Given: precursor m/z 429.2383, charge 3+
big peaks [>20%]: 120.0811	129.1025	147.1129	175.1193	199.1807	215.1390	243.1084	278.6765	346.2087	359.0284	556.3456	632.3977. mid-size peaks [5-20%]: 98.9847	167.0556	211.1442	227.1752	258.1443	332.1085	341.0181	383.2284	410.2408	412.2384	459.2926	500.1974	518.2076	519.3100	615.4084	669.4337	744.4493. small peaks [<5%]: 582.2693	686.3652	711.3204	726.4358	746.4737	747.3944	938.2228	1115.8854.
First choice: VSDESVLPLAQK (99%)
PTMs: none; Theoretical neutral mass: 1284.6925 Da; Error: +0.4 ppm; Matched intensity: 35%; Bond coverage: 6 of 11; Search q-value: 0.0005; Order not fixed by the main ion series: V1-S5, A10-Q11
Peak assignments: 556.3456 -> y5, 129.1025 -> y1-18, 346.2087 -> y3, 147.1129 -> y1, 278.6765 -> y5(2+), 500.1974 -> b5-18, 258.1443 -> y2-17, 332.1085 -> internal SDE, 459.2926 -> y4, 410.2408 -> internal PLAQ, 518.2076 -> b5, 669.4337 -> y6

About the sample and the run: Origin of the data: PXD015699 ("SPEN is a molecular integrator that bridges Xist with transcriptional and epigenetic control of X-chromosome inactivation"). Sampled organism(s): Mus musculus. Peptides were generated by digestion with trypsin. Instrument and fragmentation method: Q Exactive HF-X, HCD.